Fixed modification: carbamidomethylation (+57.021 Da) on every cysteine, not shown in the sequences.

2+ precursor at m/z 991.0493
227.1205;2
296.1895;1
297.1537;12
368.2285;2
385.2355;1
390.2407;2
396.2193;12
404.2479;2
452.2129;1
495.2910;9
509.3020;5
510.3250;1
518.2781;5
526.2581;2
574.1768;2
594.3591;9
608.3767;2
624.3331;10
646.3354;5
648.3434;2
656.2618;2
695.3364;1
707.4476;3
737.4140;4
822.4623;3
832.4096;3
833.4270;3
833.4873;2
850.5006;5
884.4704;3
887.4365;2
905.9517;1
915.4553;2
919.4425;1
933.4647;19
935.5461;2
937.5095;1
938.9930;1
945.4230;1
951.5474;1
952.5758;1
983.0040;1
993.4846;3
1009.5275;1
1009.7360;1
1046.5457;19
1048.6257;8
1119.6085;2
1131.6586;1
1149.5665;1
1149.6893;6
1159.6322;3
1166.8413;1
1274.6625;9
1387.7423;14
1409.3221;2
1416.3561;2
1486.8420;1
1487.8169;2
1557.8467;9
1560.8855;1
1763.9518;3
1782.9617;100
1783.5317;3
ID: VVPQAVLDLLTWQELEK
Reliability: confident, 99%
Chemical formula: C92H149N21O27
Precursor mass error: -4.6 ppm
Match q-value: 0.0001
Source protein: E3 ubiquitin-protein ligase HECTD3 (HECTD3, Q5T447)
Location: 725-741
Taxon: Homo sapiens
Precursor neutral mass: 1980.084 Da
Order taken from the database: P3-Q4, E14-K17
Assignments:
- 518.28: y4
- 646.34: y5
- 832.41: y6
- 933.46: y7
- 1046.55: y8
- 1159.63: y9
- 1274.66: y10
- 1387.74: y11
- 1486.84: y12
- 1557.85: y13
- 1782.96: y15
- 495.29: b5
- 594.36: b6
- 707.45: b7
- 822.46: b8
- 935.55: b9
- 1048.63: b10
- 1149.69: b11
- 915.46: y7-H2O
- 1131.66: b11-H2O
- 297.15: internal PQA
- 624.33: internal PQAVLD

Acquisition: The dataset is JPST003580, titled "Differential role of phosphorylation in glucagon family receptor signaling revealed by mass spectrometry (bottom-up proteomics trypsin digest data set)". The sample under study is from Homo sapiens. Sample conditions: strain: FreeStyle 293-F; material: cells; treatment: glucagon (1-29); dose: 1 µM; time: 10 min. Proteins were proteolysed with trypsin.